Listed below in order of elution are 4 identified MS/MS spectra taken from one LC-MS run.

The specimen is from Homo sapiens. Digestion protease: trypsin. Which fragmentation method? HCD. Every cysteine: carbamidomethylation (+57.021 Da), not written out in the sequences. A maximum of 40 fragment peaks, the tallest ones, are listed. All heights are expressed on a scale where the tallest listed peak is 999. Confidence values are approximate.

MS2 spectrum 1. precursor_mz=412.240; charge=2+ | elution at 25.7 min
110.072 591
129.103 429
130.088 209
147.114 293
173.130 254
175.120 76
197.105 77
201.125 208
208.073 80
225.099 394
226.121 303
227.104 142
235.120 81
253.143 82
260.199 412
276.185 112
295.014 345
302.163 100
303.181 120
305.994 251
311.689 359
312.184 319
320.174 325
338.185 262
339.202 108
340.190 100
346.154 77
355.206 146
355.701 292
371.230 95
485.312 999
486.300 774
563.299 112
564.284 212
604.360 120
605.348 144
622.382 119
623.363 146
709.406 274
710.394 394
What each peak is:
110.072  imm H
129.103  y1-18
130.088  y1-17
147.114  y1
173.130  a2
197.105  internal SH-28
201.125  b2
225.099  internal SH
227.104  internal PQ[Deamidated]
235.120  internal HP
260.199  y2
312.184  y5^2+
320.174  b3-18
338.185  b3
340.190  internal PQ[Deamidated]I
355.701  y6^2+
486.300  y4
564.284  b5
623.363  y5
710.394  y6
Candidate sequences:
* ISHPQ[Deamidated]IK (99%)
Elemental formula: C37H62N10O11 | Observed mass: 822.465 Da

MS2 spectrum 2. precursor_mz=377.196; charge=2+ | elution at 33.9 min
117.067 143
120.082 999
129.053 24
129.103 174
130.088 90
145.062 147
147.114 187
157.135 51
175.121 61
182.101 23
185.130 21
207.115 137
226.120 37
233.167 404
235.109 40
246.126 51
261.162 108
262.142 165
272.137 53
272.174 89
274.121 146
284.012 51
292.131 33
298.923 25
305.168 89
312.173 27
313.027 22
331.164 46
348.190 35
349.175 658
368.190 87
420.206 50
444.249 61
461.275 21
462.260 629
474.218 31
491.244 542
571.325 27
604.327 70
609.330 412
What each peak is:
117.067  a2
120.082  imm F
129.103  y1-18
130.088  y1-17
145.062  b2
147.114  y1
207.115  internal SF-28
233.167  internal FL-28
235.109  internal SF
261.162  internal FL
262.142  y2
274.121  b3-18
292.131  b3
305.168  y5^2+
331.164  y3-18
349.175  y3
368.190  parent-18^2+
444.249  y4-18
462.260  y4
609.330  y5
Candidate sequences:
* GSFLSN[Deamidated]K (99%)
Elemental formula: C33H52N8O12 | Observed mass: 752.377 Da

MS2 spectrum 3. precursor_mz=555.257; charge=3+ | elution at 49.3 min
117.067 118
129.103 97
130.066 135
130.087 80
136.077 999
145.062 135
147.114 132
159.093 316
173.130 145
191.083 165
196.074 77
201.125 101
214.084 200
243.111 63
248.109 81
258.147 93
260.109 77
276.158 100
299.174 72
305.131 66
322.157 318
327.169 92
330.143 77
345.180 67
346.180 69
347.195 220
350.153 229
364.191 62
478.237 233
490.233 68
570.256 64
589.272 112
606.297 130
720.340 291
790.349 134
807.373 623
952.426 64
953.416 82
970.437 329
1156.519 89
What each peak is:
117.067  a2
129.103  y1-18
130.087  y1-17
136.077  imm Y
145.062  b2
147.114  y1
159.093  imm W
173.130  internal SL-28
201.125  internal SL
214.084  b3-18
243.111  internal NQ
258.147  y2-18
260.109  internal QM
276.158  y2
322.157  internal YW-28
327.169  b4-18
330.143  internal SNQ
345.180  b4
346.180  internal SLY-18
347.195  y3
350.153  internal YW
364.191  internal SLY
478.237  y4
490.233  b5-18
589.272  y5-17
606.297  y5
720.340  y6
790.349  y7-17
807.373  y7
952.426  y8-18
953.416  y8-17
970.437  y8
1156.519  y9
Candidate sequences:
* GSSLYWYSNQMAEK (99%)
Elemental formula: C74H106N18O24S | Observed mass: 1662.749 Da

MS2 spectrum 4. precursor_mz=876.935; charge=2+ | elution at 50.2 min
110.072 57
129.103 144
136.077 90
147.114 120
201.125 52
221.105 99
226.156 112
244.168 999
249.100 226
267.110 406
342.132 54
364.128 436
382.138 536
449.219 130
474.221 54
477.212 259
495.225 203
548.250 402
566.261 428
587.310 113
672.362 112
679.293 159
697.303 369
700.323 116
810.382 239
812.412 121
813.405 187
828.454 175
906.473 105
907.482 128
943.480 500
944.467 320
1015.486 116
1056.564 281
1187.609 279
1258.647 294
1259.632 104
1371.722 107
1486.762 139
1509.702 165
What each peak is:
110.072  imm H
129.103  y1-18
147.114  y1
226.156  y2-18
244.168  y2
249.100  b2-18
267.110  b2
364.128  b3-18
382.138  b3
474.221  y4
477.212  b4-18
495.225  b4
548.250  b5-18
566.261  b5
587.310  y5
679.293  b6-18
697.303  b6
810.382  b7
812.412  y14^2+
828.454  y7
943.480  y8
1056.564  y9
1187.609  y10
1258.647  y11
1371.722  y12
1486.762  y13
1509.702  b13
Candidate sequences:
* EHDLAMIN[Deamidated]QLLDDPK (95%)
Elemental formula: C75H121N19O27S | Observed mass: 1751.855 Da